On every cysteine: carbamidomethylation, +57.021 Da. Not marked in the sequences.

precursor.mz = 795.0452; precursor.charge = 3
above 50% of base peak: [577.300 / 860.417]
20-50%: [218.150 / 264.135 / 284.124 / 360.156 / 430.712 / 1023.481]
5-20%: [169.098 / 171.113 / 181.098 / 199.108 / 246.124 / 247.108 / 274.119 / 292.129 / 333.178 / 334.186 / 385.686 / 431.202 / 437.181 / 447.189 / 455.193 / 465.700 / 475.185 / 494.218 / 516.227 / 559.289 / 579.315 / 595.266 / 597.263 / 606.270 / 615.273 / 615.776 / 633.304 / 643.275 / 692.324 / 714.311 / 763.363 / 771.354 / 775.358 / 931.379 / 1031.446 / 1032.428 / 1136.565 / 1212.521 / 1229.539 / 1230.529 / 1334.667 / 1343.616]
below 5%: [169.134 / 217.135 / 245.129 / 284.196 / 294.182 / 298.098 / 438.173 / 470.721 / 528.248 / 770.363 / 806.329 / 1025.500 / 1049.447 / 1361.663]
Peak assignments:
| m/z | ion |
|---|---|
| 218.150 | y2 +AK |
| 333.178 | y3 +D |
| 577.300 | y5 +PF |
| 692.324 | y6 +D |
| 763.363 | y7 +A |
| 860.417 | y8 +P |
| 430.712 | y8(2+) |
| 1023.481 | y9 +Y |
| 1136.565 | y10 +I |
| 1334.667 | y12 +PT |
| 292.129 | b2 +QY |
| 455.193 | b3 +Y |
| 1049.447 | b8 |
| 559.289 | y5-18 |
| 274.119 | b2-18 |
| 437.181 | b3-18 |
| 633.304 | b5-18 |
| 770.363 | b6-18 |
| 771.354 | b6-17 |
| 385.686 | b6-18(2+) |
| 931.379 | b7-17 |
| 465.700 | b7-18(2+) |
| 1031.446 | b8-18 |
| 1032.428 | b8-17 |
| 516.227 | b8-18(2+) |
| 1229.539 | b10-18 |
| 1230.529 | b10-17 |
| 615.273 | b10-18(2+) |
| 1343.616 | b11-17 |
| 264.135 | a2 |
| 169.098 | int. PA |
| 171.113 | int. TP-28 |
| 181.098 | int. TP-18 |
| 199.108 | int. TP |
| 217.135 | int. PF-28 |
| 245.129 | int. PF |
| 284.124 | int. PAD |
| 298.098 | int. HC |
| 334.186 | int. PVH |
| 360.156 | int. DPF |
| 447.189 | int. YPAD |
| 475.185 | int. DPFD |
| 494.218 | int. PVHC |
| 528.248 | int. PADPF |
| 595.266 | int. PVHCT |
| 643.275 | int. PADPFD |
| 615.776 | b10-18(2+) M+1 |
Top candidate: QYYPVHCTPTIYPADPFDAK
Estimated probability: 99%
Formula: C111H155N25O32S | Mass error: +6.2 ppm | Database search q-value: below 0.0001 | Observed mass: 2382.114 Da

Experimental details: Protein cleavage by trypsin. The peptides were measured on Q Exactive HF.